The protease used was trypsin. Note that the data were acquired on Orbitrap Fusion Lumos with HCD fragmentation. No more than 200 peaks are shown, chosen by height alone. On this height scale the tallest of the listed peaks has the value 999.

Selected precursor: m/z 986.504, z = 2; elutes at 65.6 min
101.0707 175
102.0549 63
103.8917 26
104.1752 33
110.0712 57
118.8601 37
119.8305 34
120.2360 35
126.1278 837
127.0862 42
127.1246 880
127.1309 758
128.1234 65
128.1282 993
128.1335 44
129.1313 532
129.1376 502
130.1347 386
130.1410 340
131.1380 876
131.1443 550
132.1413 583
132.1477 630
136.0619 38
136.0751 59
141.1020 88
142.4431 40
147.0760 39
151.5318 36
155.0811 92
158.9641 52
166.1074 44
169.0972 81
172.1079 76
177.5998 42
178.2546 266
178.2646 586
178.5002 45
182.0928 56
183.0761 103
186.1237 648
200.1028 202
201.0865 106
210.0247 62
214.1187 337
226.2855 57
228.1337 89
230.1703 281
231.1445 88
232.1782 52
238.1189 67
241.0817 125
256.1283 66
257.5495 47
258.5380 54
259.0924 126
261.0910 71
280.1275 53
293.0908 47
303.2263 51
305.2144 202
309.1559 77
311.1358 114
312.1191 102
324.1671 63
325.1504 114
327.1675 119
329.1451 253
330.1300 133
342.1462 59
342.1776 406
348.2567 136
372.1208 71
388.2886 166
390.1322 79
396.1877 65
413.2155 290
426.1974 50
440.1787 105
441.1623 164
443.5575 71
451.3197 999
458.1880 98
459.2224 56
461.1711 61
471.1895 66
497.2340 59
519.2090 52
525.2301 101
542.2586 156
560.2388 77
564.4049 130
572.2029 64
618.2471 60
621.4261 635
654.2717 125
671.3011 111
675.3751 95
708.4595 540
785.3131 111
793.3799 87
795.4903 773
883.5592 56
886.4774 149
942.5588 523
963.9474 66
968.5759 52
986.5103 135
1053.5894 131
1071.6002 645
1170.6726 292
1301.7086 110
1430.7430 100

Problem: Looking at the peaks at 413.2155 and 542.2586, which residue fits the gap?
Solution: Measured gap 129.0431 versus residue mass 129.0426: a match to glutamate (E).

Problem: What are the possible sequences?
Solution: NVQAEEMVEFSSGLK(tmtpro)
Certainty: 0.99

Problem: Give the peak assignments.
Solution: 451.3197 y(1), 128.1282 reporter, 127.1246 reporter, 131.1380 reporter, 126.1278 reporter, 795.4903 y(5), 127.1309 reporter, 186.1237 a(2), 1071.6002 y(7), 621.4261 y(3), 132.1477 reporter, 132.1413 reporter, 131.1443 reporter, 708.4595 y(4), 129.1313 reporter, 942.5588 y(6), 129.1376 reporter, 342.1776 b(3), 130.1347 reporter, 130.1410 reporter, 214.1187 b(2), 1170.6726 y(8), 413.2155 b(4), 329.1451 internal QAE, 305.2144 intact tag, 200.1028 internal QA, 101.0707 Imm-Q, 542.2586 b(5), 986.5103 precursor²⁺, 330.1300 internal AEE, 1053.5894 y(7)-H2O, 564.4049 y(2), 259.0924 internal EE, 241.0817 internal EE-H2O, 654.2717 b(6)-NH3, 325.1504 b(3)-NH3, 311.1358 internal QAE-H2O, 671.3011 b(6), 785.3131 b(7)-NH3, 1301.7086 y(9), 201.0865 internal AE, 183.0761 internal AE-H2O, 312.1191 internal AEE-H2O, 525.2301 b(5)-NH3, 1430.7430 y(10), 458.1880 internal QAEE, 228.1337 internal VQ, 390.1322 internal EEM, 172.1079 internal QA-CO, 261.0910 internal EM, 372.1208 internal EEM-H2O, 128.1234 reporter, 396.1877 b(4)-NH3, 102.0549 Imm-E, 324.1671 b(3)-H2O, 461.1711 internal AEEM, 128.1335 reporter

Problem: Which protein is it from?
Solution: ATP synthase F(1) complex subunit alpha, mitochondrial (Atp5f1a, Q03265), residues 89 to 103.